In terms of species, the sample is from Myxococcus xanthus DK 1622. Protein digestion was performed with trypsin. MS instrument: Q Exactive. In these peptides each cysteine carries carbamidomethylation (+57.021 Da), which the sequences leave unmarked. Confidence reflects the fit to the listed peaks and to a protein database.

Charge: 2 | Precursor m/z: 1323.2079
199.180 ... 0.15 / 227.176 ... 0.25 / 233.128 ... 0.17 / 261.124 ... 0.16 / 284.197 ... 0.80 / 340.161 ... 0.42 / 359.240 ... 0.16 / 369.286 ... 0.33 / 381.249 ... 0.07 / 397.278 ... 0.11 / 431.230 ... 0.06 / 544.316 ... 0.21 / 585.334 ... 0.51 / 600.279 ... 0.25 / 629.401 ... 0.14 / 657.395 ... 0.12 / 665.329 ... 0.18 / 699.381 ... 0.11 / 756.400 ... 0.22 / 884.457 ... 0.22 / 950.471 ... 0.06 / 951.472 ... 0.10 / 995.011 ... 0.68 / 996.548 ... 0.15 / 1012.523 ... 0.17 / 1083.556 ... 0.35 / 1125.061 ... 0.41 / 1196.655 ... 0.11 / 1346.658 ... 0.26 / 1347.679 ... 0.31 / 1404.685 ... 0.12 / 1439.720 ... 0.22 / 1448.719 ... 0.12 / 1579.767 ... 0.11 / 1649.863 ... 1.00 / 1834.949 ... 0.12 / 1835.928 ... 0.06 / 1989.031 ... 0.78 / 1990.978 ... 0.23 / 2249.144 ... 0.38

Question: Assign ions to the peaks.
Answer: 199.180 a2; 227.176 b2; 233.128 internal PY-CO; 261.124 internal PY; 284.197 b3; 340.161 internal PGGQ; 359.240 y3; 369.286 a4; 381.249 internal LGLP; 397.278 b4; 431.230 internal GLPY; 585.334 y5; 600.279 internal PYPGGQ; 629.401 a6; 657.395 b6; 699.381 y6; 756.400 y7; 884.457 y8; 995.011 y19++; 996.548 b10; 1012.523 y9; 1083.556 y10; 1125.061 y21++; 1196.655 y11; 1439.720 y13; 1649.863 y15; 1834.949 y17; 1989.031 y19; 2249.144 y21

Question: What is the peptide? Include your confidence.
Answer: ILGLPYPGGQPIDQLAQQGNPEAIR
ID confidence: near certain, 99%

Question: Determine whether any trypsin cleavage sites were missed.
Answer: No missed sites.